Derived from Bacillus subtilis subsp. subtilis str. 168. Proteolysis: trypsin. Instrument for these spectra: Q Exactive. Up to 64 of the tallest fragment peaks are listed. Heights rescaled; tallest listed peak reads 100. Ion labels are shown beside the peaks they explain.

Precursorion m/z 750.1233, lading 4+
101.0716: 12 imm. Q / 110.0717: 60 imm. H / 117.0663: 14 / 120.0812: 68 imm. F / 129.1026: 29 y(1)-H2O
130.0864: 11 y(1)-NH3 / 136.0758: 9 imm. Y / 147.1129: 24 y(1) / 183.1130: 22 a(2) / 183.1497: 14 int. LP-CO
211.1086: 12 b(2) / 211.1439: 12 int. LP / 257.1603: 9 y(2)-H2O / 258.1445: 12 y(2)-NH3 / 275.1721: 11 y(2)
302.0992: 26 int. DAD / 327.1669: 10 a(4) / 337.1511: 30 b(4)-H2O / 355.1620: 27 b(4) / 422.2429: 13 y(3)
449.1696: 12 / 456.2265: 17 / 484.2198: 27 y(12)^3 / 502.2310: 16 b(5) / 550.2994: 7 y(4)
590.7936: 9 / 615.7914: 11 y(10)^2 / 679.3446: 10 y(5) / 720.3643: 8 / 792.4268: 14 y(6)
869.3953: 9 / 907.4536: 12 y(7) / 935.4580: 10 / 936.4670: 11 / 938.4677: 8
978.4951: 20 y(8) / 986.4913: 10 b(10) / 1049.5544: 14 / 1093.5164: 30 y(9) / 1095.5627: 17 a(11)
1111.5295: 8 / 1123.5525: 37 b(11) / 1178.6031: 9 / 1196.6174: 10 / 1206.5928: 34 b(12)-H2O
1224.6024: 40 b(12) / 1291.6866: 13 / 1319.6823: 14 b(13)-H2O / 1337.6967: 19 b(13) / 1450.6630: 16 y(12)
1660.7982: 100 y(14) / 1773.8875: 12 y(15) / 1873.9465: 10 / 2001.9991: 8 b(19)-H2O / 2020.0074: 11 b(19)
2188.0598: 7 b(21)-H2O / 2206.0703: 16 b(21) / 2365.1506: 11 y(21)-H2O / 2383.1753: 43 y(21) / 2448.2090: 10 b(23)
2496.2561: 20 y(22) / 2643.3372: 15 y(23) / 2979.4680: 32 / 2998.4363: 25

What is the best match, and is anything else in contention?
[-17.0265]-QVGSFLGKGEHTLPIYGHDADIEQFQK
How sure: confident

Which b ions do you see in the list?
b2, b4, b5, b10, b11, b12, b13, b19, b21 and b23.

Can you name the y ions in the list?
y1, y2, y3, y4, y5, y6, y7, y8, y9, y10, y12, y14, y15, y21, y22 and y23.

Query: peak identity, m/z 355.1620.
m/z 355.1620 is b(4): the first 4 residues (QVGS), charge 1+.